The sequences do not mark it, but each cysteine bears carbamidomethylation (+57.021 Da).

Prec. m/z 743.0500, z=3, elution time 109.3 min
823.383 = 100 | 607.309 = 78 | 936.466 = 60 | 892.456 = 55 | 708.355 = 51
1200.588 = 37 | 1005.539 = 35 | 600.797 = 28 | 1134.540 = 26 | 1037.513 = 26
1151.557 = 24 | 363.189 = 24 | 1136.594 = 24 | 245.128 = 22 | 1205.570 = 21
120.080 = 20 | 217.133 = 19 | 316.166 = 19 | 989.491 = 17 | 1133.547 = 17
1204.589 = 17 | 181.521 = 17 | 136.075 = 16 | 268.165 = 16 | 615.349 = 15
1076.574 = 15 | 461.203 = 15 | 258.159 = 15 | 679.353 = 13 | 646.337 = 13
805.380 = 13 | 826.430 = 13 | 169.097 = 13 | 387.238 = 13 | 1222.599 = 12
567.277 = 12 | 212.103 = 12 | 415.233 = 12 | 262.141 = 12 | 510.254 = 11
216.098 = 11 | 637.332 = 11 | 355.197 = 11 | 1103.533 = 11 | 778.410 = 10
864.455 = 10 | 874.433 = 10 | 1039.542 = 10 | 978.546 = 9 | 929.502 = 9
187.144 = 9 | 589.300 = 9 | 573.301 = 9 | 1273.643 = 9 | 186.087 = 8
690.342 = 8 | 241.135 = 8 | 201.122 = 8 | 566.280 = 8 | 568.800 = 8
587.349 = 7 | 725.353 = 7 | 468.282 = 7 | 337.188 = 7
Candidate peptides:
#1 FPAVSLYGGIANTLDTPFTDK	almost certain
Modifications: none | Molecular formula: C103H155N23O32 | Calculated monoisotopic mass: 2226.1208 Da | Precursor error: +3.3 ppm | Matched intensity: 72% | Protein match: Transmembrane protein (TGME49_253370, S8GTD8) | Location: 1537-1557 | Taxon: Toxoplasma gondii | Stretches of unproven order: F1-P2, S5-L6, D20-K21
Assigned peaks: 120.080 is immonium F; 136.075 is immonium Y; 169.097 is internal PA; 186.087 is internal AN; 201.122 is internal SL; 216.098 is internal NT; 217.133 is a(2); 245.128 is b(2); 262.141 is y(2); 268.165 is internal PAV; 316.166 is b(3); 355.197 is internal PAVS; 363.189 is y(3); 387.238 is a(4); 415.233 is b(4); 461.203 is internal DTPF; 468.282 is internal PAVSL; 510.254 is y(4); 567.277 is y(10)-18^2; 589.300 is y(5)-18; 607.309 is y(5); 615.349 is b(6); 690.342 is y(6)-18; 708.355 is y(6); 778.410 is b(7); 823.383 is y(7); 864.455 is a(9); 892.456 is b(9); 936.466 is y(8); 1005.539 is b(10); 1037.513 is y(9); 1076.574 is b(11); 1133.547 is y(10)-18; 1134.540 is y(10)-17; 1151.557 is y(10); 1204.589 is y(11)-18; 1205.570 is y(11)-17; 1222.599 is y(11)

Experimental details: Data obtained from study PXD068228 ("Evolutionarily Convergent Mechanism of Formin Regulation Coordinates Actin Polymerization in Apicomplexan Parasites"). Sample: Toxoplasma gondii ME49. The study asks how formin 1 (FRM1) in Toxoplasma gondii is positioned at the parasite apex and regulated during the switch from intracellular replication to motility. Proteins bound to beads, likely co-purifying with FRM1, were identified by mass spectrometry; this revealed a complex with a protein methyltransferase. Recorded for this sample: strain: ME49; extract: in-gel tryptic digest. Digested with trypsin. The instrument was Orbitrap Eclipse.